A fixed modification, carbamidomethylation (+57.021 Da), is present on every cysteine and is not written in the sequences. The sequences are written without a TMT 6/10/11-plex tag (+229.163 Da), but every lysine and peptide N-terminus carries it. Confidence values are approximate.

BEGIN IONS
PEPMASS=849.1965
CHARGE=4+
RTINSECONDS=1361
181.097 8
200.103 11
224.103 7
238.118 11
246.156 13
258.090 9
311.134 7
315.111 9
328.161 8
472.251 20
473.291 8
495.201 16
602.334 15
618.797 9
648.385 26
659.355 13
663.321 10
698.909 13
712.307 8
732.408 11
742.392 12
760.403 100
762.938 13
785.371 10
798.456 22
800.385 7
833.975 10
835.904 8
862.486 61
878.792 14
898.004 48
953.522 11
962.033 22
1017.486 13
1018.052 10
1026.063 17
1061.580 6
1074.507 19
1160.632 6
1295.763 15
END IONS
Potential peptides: {"TAAEGTPCGPTAQQAGAAQTPQAAVKPEAR": "99%"}
Chemical formula: C137[13C]8H239N41[15N]2O48S
Monoisotopic mass: 3392.7512 Da
Precursor error: +1.7 ppm
Intensity explained: 83%
Cleavages seen: 18 of 29
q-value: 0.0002
Peak annotations: y2 at 246.156, y4 at 472.251, y10 at 1295.763, y10(2+) at 648.385, y11(2+) at 698.909, y12(2+) at 762.938, y13(2+) at 798.456, y14(2+) at 833.975, y15(2+) at 862.486, y16(2+) at 898.004, y17(2+) at 962.033, y18(2+) at 1026.063, y19(2+) at 1061.580, y21(2+) at 1160.632, y24(3+) at 878.792, b3 at 473.291, b4 at 602.334, b5 at 659.355, b6 at 760.403, b8 at 1017.486, b9 at 1074.507, y17-NH3(2+) at 953.522, b6-H2O at 742.392, a6 at 732.408, int AQ at 200.103, int PC at 258.090, int PCG at 315.111, int AQQ at 328.161

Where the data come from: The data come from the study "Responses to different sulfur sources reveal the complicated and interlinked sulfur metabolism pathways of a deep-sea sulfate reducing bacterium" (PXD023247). In terms of species, the sample is from Oceanidesulfovibrio marinus. Experimental condition: run type: fraction series; strain: CS1; material: cells. The protein sample was treated with trypsin for digestion. Spectra were recorded on Q Exactive Plus using HCD fragmentation.